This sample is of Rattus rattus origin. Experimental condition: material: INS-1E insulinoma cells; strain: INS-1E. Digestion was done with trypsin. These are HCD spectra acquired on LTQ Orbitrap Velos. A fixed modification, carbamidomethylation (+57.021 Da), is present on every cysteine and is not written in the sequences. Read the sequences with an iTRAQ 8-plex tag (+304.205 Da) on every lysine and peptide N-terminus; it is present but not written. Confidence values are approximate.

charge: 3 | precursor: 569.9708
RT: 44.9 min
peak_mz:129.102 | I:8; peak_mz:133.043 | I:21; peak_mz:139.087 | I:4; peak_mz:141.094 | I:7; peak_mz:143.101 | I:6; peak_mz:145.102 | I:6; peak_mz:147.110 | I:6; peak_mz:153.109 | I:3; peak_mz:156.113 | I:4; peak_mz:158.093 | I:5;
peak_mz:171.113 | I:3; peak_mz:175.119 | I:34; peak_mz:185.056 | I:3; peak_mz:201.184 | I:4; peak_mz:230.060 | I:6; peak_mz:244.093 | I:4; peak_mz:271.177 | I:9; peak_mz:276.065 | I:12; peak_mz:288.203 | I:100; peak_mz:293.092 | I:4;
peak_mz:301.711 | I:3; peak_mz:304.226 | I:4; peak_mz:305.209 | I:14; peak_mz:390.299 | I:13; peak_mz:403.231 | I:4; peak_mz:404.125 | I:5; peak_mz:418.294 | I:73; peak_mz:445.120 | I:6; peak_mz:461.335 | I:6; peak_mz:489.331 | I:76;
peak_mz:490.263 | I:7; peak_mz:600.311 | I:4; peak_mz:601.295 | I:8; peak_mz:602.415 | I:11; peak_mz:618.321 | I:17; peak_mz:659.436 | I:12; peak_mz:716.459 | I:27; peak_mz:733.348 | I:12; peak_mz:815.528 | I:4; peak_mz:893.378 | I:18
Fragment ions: y1 175.119; y2 288.203; y3 403.231; y4 490.263; y5 618.321; y6 733.348; y7 893.378; b1 418.294; b2 489.331; b3 602.415; b4 659.436; b5 716.459; b6 815.528; y1-17 158.093; y2-17 271.177; y5-18 600.311; y5-17 601.295; a1 390.299; a2 461.335; internal-LG 171.113; internal-DQ 244.093; internal-CD 276.065; internal-CDQ 404.125; immonium C(cam) 133.043; tag ion 305.209
Likeliest peptide: IALGGVCDQSDIR
Confidence: confident
Formula: C64[13C]7H122N21[15N]O24S
Explained intensity: 87%
Bonds covered: 12 of 12
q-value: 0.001
Precursor neutral mass: 1706.891 Da